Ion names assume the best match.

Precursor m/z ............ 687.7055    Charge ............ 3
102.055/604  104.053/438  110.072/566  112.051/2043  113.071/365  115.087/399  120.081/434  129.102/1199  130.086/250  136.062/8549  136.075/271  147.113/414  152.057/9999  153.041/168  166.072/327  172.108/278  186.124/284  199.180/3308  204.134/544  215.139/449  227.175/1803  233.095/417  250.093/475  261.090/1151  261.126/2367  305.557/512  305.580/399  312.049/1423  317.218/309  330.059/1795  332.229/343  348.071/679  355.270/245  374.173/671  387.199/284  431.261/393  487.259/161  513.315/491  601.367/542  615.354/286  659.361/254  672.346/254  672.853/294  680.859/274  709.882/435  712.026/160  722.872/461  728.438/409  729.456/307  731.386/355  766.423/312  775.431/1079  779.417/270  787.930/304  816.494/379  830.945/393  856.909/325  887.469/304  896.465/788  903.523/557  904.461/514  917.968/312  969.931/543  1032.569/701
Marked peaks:
199.180	a2+
227.175	b2+
129.102	y1-H2O+
1032.569	y10+
102.055	Imm-E
903.523	y9+
722.872	y15-NH3++
104.053	Imm-M
147.113	y1+
816.494	y8+
731.386	y15++
332.229	y3+
917.968	y18++
729.456	y7+
787.930	y16++
672.853	y14-NH3++ 13C
680.859	y14++
779.417	y16-NH3++
672.346	y14-NH3++
130.086	y1-NH3+
487.259	b4+
Proposed peptide: LIMELTGGGR[Deamidated]ESSGLNLGKK
How sure: 85%
Lower-ranked matches: -
Mods: citrullination on R10 | Calculated mass: 2060.0936 Da | Mass error: +0.5 ppm | Backbone bonds with an ion: 10 of 19 | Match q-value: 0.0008 | Protein match: Myozenin-1 (Myoz1, Q9JK37) | Protein's organism: Mus musculus | Observed mass: 2060.095 Da | Order not shown by the fragments: M3-E4, G7-R10, G14-L17, G18-K19

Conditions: Taxon: Mus musculus. Conditions of this sample: treatment: pulsed SILAC heavy lysine diet. Protein digestion was performed with trypsin. Fragmentation used: HCD.